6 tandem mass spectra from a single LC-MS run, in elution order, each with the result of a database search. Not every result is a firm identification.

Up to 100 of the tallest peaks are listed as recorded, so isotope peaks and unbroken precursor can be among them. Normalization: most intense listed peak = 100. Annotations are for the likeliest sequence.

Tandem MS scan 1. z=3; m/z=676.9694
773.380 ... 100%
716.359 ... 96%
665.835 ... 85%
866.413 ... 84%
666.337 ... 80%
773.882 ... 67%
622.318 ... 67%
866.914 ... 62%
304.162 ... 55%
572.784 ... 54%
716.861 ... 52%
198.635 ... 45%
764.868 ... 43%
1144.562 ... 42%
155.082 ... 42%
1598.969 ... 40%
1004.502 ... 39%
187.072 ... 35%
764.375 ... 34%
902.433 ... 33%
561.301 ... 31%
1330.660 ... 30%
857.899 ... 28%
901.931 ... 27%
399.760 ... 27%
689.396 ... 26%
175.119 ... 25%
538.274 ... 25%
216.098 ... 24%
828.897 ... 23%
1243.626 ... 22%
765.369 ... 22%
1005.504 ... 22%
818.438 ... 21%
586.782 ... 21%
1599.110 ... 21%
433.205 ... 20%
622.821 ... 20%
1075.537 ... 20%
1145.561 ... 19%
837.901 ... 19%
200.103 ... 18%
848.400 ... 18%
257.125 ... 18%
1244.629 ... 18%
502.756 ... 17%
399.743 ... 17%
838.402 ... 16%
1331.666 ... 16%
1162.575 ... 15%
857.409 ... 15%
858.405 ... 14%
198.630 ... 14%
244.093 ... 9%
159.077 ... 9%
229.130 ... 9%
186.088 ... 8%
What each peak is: 175.12 = y1 | 304.16 = y2 | 433.21 = y3 | 561.30 = y4 | 689.40 = y5 | 818.44 = y6 | 1004.50 = y8 | 502.76 = y8++ | 1075.54 = y9 | 538.27 = y9++ | 200.10 = b3 | 257.13 = b4 | 1144.56 = y10-H3PO4 | 572.78 = y10-H3PO4++ | 1243.63 = y11-H3PO4 | 622.32 = y11-H3PO4++ | 1330.66 = y12-H3PO4 | 665.84 = y12-H3PO4++ | 716.36 = y13-H3PO4++ | 773.38 = y14-H3PO4++ | 837.90 = y15-H3PO4++ | 866.41 = y16-H3PO4++ | 901.93 = y17-H3PO4++ | 229.13 = a4 | 159.08 = internal-GE-CO | 187.07 = internal-GE | 216.10 = internal-NT | 244.09 = internal-EN | 622.82 = y11-H3PO4++ isotope | 666.34 = y12-H3PO4++ isotope | 716.86 = y13-H3PO4++ isotope | 773.88 = y14-H3PO4++ isotope | 838.40 = y15-H3PO4++ isotope | 866.91 = y16-H3PO4++ isotope | 902.43 = y17-H3PO4++ isotope | 1005.50 = y8 isotope | 1145.56 = y10-H3PO4 isotope | 1244.63 = y11-H3PO4 isotope | 1331.67 = y12-H3PO4 isotope
Top hit: GAAGENTSVS(ph)AGEEKKEER
Match confidence: 0.99
Intensity explained: 76%
Bond coverage: 10 of 18

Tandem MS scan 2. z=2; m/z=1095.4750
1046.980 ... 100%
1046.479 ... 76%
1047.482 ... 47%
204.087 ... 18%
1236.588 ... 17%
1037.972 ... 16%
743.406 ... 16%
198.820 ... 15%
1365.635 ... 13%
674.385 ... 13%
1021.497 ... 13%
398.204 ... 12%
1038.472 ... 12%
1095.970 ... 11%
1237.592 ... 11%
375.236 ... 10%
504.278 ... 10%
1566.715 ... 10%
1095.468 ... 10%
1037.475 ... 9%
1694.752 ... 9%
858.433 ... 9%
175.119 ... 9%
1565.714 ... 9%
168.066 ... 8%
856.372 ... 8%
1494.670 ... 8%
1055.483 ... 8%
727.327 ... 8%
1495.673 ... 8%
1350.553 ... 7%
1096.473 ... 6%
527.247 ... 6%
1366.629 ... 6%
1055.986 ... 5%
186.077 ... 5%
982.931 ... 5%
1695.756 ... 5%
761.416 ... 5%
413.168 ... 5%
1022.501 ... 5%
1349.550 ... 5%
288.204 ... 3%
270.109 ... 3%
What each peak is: 175.12 = y1 | 288.20 = y2 | 375.24 = y3 | 504.28 = y4 | 674.39 = y6 | 398.20 = b4 | 527.25 = b5 | 727.33 = b7 | 856.37 = b8 | 1349.55 = b12 | 743.41 = y7-H3PO4 | 858.43 = y8-H3PO4 | 1021.50 = y9-H3PO4 | 1236.59 = y11-H3PO4 | 1365.64 = y12-H3PO4 | 1494.67 = y13-H3PO4 | 1565.71 = y14-H3PO4 | 1694.75 = y15-H3PO4 | 1046.48 = precursor-H3PO4++ | 1095.47 = precursor++ | 270.11 = internal-GPD | 413.17 = internal-PDEA | 1022.50 = y9-H3PO4 isotope | 1046.98 = precursor-H3PO4++ isotope | 1047.48 = precursor-H3PO4++ 2nd isotope | 1095.97 = precursor++ isotope | 1096.47 = precursor++ 2nd isotope | 1237.59 = y11-H3PO4 isotope | 1350.55 = b12 isotope | 1366.63 = y12-H3PO4 isotope | 1495.67 = y13-H3PO4 isotope | 1566.72 = y14-H3PO4 isotope | 1695.76 = y15-H3PO4 isotope
Top hit: KGPDEAEESQYDS(ph)GIESLR
Match confidence: 0.90
Intensity explained: 82%
Bond coverage: 10 of 18

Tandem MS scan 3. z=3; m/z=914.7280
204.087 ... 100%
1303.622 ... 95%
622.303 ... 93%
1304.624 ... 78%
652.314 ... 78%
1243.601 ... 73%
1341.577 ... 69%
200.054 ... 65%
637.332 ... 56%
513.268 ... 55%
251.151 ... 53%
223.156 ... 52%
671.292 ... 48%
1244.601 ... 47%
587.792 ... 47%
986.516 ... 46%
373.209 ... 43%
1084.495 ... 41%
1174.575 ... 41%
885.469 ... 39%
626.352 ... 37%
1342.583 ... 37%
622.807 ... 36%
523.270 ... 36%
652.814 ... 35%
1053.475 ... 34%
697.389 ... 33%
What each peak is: 373.21 = y3 | 1084.50 = y10 | 1341.58 = y12 | 671.29 = y12++ | 251.15 = b2 | 637.33 = b5 | 513.27 = y5-H3PO4 | 626.35 = y6-H3PO4 | 697.39 = y7-H3PO4 | 885.47 = y9-H3PO4 | 986.52 = y10-H3PO4 | 1243.60 = y12-H3PO4 | 622.30 = y12-H3PO4++ | 523.27 = b9-H3PO4++ | 1174.58 = b10-H3PO4 | 587.79 = b10-H3PO4++ | 1303.62 = b11-H3PO4 | 652.31 = b11-H3PO4++ | 223.16 = a2 | 622.81 = y12-H3PO4++ isotope | 652.81 = b11-H3PO4++ isotope | 1244.60 = y12-H3PO4 isotope | 1304.62 = b11-H3PO4 isotope | 1342.58 = y12 isotope
Top hit: HIKEEPLS(ph)EEEPC(cam)TSTAIAS(ph)PEK
Match confidence: 0.99
Intensity explained: 86%
Bond coverage: 5 of 22

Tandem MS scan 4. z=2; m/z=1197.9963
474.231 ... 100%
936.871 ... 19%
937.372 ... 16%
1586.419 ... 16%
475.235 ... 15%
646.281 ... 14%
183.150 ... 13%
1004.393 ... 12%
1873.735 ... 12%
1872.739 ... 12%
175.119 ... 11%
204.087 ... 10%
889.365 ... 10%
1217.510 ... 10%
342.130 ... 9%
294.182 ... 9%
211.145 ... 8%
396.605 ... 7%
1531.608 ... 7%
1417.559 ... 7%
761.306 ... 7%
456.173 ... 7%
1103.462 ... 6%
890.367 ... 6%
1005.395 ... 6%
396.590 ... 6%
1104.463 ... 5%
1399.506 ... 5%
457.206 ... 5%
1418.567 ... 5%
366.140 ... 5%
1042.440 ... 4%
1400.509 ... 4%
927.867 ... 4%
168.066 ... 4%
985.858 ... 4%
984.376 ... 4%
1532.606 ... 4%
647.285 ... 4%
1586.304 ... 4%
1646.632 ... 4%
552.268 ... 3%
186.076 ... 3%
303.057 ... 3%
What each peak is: 175.12 = y1 | 474.23 = y4 | 646.28 = y6 | 761.31 = y7 | 889.37 = y8 | 1004.39 = y9 | 1103.46 = y10 | 1217.51 = y11 | 985.86 = y17++ | 457.21 = y4-NH3 | 1417.56 = y13-H3PO4 | 1531.61 = y14-H3PO4 | 1646.63 = y15-H3PO4 | 1872.74 = y17-H3PO4 | 936.87 = y17-H3PO4++ | 294.18 = b3-H2O | 183.15 = internal-PL-CO | 211.15 = internal-PL | 342.13 = internal-PED | 456.17 = internal-PEDN | 552.27 = internal-PLPED | 475.24 = y4 isotope | 647.29 = y6 isotope | 890.37 = y8 isotope | 937.37 = y17-H3PO4++ isotope | 1005.40 = y9 isotope | 1104.46 = y10 isotope | 1418.57 = y13-H3PO4 isotope | 1532.61 = y14-H3PO4 isotope | 1873.74 = y17-H3PO4 isotope
Top hit: LTPLPEDNS(ph)MNVDQDGDPSDR
Match confidence: 0.99
Intensity explained: 82%
Bond coverage: 9 of 20

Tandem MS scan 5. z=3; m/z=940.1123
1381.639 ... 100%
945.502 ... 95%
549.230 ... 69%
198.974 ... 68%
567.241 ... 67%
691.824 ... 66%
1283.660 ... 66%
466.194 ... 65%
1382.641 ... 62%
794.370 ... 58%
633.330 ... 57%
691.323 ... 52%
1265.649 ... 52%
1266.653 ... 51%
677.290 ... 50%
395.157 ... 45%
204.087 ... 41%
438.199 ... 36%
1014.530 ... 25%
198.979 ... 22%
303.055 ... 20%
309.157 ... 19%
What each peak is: 945.50 = y9 | 1381.64 = y13 | 691.32 = y13++ | 395.16 = b4 | 466.19 = b5 | 567.24 = b6 | 794.37 = b8 | 1014.53 = y10-H3PO4 | 1283.66 = y13-H3PO4 | 549.23 = b6-H2O | 677.29 = b7-H2O | 438.20 = a5 | 691.82 = y13++ isotope | 1382.64 = y13 isotope
Top hit: (pyro)-QEGPATQVDSAVGTLPATS(ph)PQSTSVQAK
Match confidence: 0.85
Intensity explained: 72%
Bond coverage: 6 of 27

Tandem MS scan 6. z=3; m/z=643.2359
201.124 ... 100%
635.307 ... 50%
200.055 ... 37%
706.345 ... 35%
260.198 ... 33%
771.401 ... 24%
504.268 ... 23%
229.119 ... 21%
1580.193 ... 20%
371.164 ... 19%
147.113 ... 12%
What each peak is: 147.11 = y1 | 260.20 = y2 | 504.27 = y4 | 635.31 = y5 | 706.35 = y6 | 229.12 = b2 | 201.12 = a2
Top hit: DIGS(ph)ES(ph)TEDQAMEDIK
Match confidence: 0.45
Other candidates: DIGSES(ph)T(ph)EDQAMEDIK [0.25]; DIGS(ph)EST(ph)EDQAMEDIK [0.20]
Same sequence; the site is what is uncertain.

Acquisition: Organism: Homo sapiens. The study examines how the DNA double strand break inducer etoposide changes phosphorylation of the NF-kB subunit RelA and its binding partners over time in U2OS cells. HA-RelA was immunoprecipitated from cells treated with etoposide for 30, 60 or 120 min or with DMSO vehicle, with three biological replicates each. Phosphopeptides were then quantified label-free. The sample: strain: U2OS; material: cells; genotype: stable HA-RelA expression; treatment: etoposide; dose: 50 µM; time: 60 min; medium: DMEM with 10% FBS; extract: anti-HA RelA immunoprecipitation, TiO2 phosphopeptide enrichment. Digestion of the proteins employed trypsin. MS instrument: Q Exactive HF | fragmentation: HCD.